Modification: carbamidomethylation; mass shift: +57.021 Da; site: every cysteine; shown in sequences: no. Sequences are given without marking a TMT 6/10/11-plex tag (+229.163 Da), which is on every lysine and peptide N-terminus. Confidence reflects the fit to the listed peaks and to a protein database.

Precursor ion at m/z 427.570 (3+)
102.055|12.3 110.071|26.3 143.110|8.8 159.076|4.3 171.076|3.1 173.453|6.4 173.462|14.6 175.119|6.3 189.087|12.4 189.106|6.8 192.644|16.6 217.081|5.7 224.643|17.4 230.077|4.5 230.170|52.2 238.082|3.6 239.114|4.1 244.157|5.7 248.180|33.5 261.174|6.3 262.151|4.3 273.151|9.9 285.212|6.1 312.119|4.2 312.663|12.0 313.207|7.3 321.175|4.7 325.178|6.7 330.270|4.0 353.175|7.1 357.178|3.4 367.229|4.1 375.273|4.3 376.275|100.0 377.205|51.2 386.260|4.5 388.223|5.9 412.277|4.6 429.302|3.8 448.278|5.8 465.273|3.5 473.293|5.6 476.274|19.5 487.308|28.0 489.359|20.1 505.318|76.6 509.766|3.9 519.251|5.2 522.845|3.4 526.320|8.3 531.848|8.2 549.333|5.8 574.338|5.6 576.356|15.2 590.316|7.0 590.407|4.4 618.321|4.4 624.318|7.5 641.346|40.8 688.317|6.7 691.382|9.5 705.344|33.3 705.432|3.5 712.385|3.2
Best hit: M[Oxidation]VNDAEK (confidence 99%)
Calculated monoisotopic mass: 1279.6848 Da | Cleavages seen: 6 of 6 | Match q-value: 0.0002 | Protein match: Endoplasmic reticulum chaperone BiP (HSPA5, P11021)
What each peak is: Imm-E (102.055) | internal ND (230.077) | tag ion (230.170) | y2-H2O^2+ (244.157) | y1 (376.275) | b1 (377.205) | b2-CH4SO (412.277) | a2 (448.278) | b2 (476.274) | y2-H2O (487.308) | y2 (505.318) | b3-CH4SO (526.320) | y3 (576.356) | b3 (590.316) | b4-CH4SO (641.346) | b4-NH3 (688.317) | y4 (691.382) | b4 (705.344) | b5-CH4SO (712.385)

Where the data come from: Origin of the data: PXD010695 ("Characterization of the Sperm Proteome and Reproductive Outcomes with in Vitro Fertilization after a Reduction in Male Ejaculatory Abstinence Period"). Species of origin: Homo sapiens. Sample details: material: sperm from semen; clinical group: normal. Protease: trypsin. The fragmentation method was HCD, and the measurements were made on Orbitrap Fusion.